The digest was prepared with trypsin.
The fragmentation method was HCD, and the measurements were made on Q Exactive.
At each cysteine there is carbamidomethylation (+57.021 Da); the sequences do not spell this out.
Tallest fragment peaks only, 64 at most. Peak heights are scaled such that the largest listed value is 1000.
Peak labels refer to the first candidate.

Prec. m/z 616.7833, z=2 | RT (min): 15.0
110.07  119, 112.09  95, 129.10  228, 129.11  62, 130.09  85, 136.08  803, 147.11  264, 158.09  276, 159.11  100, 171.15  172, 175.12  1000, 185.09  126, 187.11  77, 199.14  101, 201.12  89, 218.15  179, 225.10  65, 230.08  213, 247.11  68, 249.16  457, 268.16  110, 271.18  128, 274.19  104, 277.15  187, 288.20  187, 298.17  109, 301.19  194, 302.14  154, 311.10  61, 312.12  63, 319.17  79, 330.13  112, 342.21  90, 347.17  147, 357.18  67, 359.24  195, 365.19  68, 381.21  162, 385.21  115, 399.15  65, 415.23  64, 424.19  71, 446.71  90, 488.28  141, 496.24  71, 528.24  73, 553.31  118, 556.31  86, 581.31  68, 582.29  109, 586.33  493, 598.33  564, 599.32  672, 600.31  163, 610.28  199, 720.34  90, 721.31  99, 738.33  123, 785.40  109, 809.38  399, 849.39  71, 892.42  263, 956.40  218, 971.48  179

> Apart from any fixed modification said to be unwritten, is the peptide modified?
Yes, this peptide has oxidation on M3.

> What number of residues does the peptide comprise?
Residue count: 10.

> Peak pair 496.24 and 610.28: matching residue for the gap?
The observed gap, 114.04, agrees with the residue mass of asparagine (N), 114.04.

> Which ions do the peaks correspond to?
136.08 immonium Y, 249.16 a2, 809.38 y7, 147.11 y1, 892.42 y8-CH4SO, 129.10 y1-H2O, 956.40 y8, 610.28 y5, 277.15 b2, 218.15 y2, 381.21 y3, 738.33 y6, 721.31 y6-NH3, 201.12 y2-NH3, 130.09 y1-NH3, 424.19 b3, 496.24 y4

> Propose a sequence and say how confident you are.
IYM(+15.99)AQNDYAK 0.99

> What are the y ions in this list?
y1, y2, y3, y4, y5, y6, y7 and y8.